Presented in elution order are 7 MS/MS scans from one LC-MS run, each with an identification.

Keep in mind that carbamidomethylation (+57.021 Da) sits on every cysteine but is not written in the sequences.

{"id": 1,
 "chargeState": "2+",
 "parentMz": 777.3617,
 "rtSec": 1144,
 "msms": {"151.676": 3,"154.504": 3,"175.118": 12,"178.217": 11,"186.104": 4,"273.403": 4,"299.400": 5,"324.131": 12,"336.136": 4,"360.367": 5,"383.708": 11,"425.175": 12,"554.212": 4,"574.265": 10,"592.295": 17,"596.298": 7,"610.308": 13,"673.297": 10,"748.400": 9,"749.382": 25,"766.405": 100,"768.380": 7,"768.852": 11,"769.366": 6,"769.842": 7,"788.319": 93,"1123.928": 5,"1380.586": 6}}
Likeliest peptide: FSETHADPHNSRR [probable]
Assignments:
y1	175.118
y6	766.405
y6++	383.708
b6	673.297
b7	788.319
y6-H2O	748.400
y6-NH3	749.382
prec-NH3++	768.852
internal HAD	324.131
internal THAD	425.175
internal PHNSR	592.295

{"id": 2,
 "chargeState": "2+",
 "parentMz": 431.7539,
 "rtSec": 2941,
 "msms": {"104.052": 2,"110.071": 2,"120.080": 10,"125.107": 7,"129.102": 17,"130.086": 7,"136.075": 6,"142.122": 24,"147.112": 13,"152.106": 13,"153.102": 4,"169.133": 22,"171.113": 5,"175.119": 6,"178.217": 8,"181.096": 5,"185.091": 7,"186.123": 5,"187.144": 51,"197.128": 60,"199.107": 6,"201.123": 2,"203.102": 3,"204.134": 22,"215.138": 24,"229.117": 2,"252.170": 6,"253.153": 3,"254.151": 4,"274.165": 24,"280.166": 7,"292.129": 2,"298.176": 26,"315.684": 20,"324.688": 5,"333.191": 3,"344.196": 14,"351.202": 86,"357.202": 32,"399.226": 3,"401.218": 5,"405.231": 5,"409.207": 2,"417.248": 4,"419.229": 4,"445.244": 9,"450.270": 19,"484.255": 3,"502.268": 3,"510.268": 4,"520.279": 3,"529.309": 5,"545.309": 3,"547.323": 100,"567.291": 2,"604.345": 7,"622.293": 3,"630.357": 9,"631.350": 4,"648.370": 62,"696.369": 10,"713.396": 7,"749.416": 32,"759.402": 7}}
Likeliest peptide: LTTPVFGK [secure]
Assignments:
y1	147.112
y2	204.134
y3	351.202
y4	450.270
y5	547.323
y5++	274.165
y6	648.370
y6++	324.688
y7	749.416
b2	215.138
y1-H2O	129.102
y1-NH3	130.086
y2-H2O	186.123
y3-H2O	333.191
y6-H2O	630.357
y6-NH3	631.350
y6-H2O++	315.684
b2-H2O	197.128
b3-H2O	298.176
a2	187.144
internal TP-CO	171.113
internal TP-H2O	181.096
internal TT-H2O	185.091
internal TP	199.107
internal TT	203.102
internal PVF	344.196
internal TTPV	399.226
internal PVFG	401.218
internal TPVF	445.244
imm F	120.080

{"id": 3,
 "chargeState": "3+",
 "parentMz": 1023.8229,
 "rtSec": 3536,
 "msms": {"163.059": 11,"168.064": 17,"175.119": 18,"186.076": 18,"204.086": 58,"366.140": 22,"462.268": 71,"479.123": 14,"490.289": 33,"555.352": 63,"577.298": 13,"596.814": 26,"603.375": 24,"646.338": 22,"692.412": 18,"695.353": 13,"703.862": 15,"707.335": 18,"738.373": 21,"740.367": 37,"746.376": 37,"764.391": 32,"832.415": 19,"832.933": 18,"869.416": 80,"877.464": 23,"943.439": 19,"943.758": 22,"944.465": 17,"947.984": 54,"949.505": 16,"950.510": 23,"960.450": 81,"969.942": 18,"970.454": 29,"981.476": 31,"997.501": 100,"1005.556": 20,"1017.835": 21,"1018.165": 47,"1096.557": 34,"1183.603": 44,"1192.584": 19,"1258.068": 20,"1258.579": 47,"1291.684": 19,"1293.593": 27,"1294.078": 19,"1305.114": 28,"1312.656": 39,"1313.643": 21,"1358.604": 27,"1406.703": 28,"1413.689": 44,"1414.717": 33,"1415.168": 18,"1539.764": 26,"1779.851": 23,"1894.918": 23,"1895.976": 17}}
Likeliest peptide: KLLEAHEEQNVDSYTESVKEYDSISR [secure]
Assignments:
y1	175.119
y4	462.268
y5	577.298
y6	740.367
y7	869.416
y8	997.501
y9	1096.557
y10	1183.603
y11	1312.656
y12	1413.689
y12++	707.335
y14++	832.415
y21++	1258.068
y22++	1293.593
y24+++	943.439
b5	555.352
b6	692.412
b8	950.510
b10	1192.584
b10++	596.814
b11	1291.684
b11++	646.338
b12	1406.703
b12++	703.862
b12-NH3++	695.353
b13-H2O++	738.373
prec-H2O+++	1017.835
prec-NH3+++	1018.165
y21++ isotope	1258.579

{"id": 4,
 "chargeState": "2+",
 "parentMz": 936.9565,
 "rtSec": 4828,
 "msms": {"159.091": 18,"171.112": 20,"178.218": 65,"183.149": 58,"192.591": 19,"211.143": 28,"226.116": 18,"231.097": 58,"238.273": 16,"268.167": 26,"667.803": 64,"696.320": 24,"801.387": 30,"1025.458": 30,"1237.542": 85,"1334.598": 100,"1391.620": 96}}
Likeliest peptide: AVTPLGPPDAEYWNSQK [probable]
Assignments:
y8	1025.458
y10	1237.542
y11	1334.598
y11++	667.803
y12	1391.620
y12++	696.320
y14++	801.387
b2	171.112
internal PL-CO	183.149
internal PL	211.143
internal PLG	268.167
imm W	159.091

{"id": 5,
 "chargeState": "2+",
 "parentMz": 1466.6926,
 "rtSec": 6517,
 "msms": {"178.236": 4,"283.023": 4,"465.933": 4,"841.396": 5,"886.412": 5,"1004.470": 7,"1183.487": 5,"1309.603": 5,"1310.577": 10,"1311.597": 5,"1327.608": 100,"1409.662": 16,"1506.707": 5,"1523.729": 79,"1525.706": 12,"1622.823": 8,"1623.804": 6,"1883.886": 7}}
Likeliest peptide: LLSQEEGEYFNVPVPPEGSEANEELR [probable]
Assignments:
y9	1004.470
y12	1327.608
y14	1523.729
y15	1622.823
y17	1883.886
b8	886.412
b11	1310.577
b12	1409.662
b13	1506.707
y12-H2O	1309.603

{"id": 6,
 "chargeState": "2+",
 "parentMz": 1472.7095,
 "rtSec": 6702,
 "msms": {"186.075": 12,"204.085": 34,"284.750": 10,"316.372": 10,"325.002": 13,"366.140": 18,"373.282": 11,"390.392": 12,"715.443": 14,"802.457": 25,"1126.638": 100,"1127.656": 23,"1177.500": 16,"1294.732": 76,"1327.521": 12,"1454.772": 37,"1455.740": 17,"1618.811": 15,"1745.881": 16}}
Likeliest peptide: LLEGDGGPNTGGMGAYCPAPQVSNDLLLK [probable]
Assignments:
y3	373.282
y6	715.443
y7	802.457
y10	1126.638
y12	1294.732
y13	1454.772
y16	1745.881

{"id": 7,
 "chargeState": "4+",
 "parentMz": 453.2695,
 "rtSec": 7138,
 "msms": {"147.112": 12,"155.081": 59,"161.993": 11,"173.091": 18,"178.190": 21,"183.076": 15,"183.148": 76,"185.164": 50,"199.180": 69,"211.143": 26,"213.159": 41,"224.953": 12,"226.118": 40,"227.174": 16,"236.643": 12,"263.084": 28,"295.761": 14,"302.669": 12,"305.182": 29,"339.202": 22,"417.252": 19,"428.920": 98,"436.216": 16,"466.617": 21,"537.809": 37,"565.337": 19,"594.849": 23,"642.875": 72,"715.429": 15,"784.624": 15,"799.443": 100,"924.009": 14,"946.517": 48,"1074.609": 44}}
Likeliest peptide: EAVILPIKFPHLFTGK [secure]
Assignments:
y1	147.112
y3	305.182
y5	565.337
y7	799.443
y8	946.517
y9	1074.609
y9++	537.809
y11++	642.875
y11+++	428.920
y12+++	466.617
b2-H2O	183.076
a2	173.091
internal LP-CO	183.148
internal VI-CO	185.164
internal IL-CO	199.180
internal LP	211.143
internal VI	213.159
internal IL	227.174

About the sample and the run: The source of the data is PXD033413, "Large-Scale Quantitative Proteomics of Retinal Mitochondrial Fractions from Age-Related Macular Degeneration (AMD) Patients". The sample derives from Homo sapiens. Sample conditions: material: retinal pigment epithelium, organelle-enriched fraction; clinical group: no AMD (Minnesota Grading System stage 1). Digestion was done with trypsin. The instrument was Orbitrap Fusion Lumos.